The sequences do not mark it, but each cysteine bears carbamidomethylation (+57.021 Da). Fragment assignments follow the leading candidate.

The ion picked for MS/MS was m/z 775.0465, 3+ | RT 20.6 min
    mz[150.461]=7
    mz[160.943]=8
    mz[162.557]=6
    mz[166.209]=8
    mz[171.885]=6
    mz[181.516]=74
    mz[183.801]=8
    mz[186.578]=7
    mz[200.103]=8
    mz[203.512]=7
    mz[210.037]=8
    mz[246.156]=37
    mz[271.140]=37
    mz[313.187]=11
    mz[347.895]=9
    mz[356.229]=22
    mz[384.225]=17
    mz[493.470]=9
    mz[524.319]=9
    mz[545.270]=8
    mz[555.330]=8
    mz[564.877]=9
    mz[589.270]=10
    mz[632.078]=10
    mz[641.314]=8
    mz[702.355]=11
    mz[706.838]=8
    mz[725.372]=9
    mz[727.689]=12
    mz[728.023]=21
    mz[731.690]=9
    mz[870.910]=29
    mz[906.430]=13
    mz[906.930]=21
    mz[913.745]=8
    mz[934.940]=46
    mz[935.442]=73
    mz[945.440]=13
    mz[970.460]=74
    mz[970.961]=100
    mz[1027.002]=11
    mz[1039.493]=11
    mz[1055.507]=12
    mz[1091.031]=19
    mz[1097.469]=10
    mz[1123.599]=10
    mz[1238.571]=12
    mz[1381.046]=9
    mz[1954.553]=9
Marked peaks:
* 246.156 = y2+ +AR
* 589.270 = y7+
* 702.355 = y8+ +L
* 945.440 = y11+ +AGD
* 870.910 = y19++
* 906.430 = y20++ +A
* 934.940 = y21++ +G
* 970.460 = y22++ +A
* 1027.002 = y23++ +I
* 1055.507 = y24++ +G
* 1091.031 = y25++ +A
* 727.689 = y25+++
* 271.140 = b4+
* 384.225 = b5+ +I
* 725.372 = b17++
* 1039.493 = b25++
* 356.229 = a5+
* 200.103 = int. AAG
* 313.187 = int. AAGI
* 728.023 = y25+++ 13C
* 906.930 = y20++ 13C
* 935.442 = y21++ 13C
* 970.961 = y22++ 13C
Peptide: AAAGIAGAGARPGGHYAGDLGGGGDAR (90%)
Modified residues: none
Chemical formula: C96H151N35O33
Calculated mass: 2322.1214 Da
Mass error: -1.6 ppm
Explained intensity: 68%
Bond coverage: 12 of 26
From protein: non-specific serine/threonine protein kinase (CHLRE_12g560350v5, A0A2K3D5H6)
Organism: Chlamydomonas reinhardtii
Precursor neutral mass: 2322.118 Da

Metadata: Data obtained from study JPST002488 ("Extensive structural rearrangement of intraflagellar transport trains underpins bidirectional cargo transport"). Species of origin: Chlamydomonas reinhardtii. Conditions of this sample: strain: CC-4422 (dhc1b-3, mt+); genotype: dhc1b-3 temperature-sensitive dynein-2 heavy chain mutant; material: cilia; treatment: 34 °C for 10 hours, in situ DSSO cross-linking; medium: Tris-acetate-phosphate (TAP); extract: DSSO cross-linked peptides, size exclusion chromatography fraction; fraction: SEC C4. The enzyme used for digestion was trypsin. Spectrometer: Orbitrap Eclipse.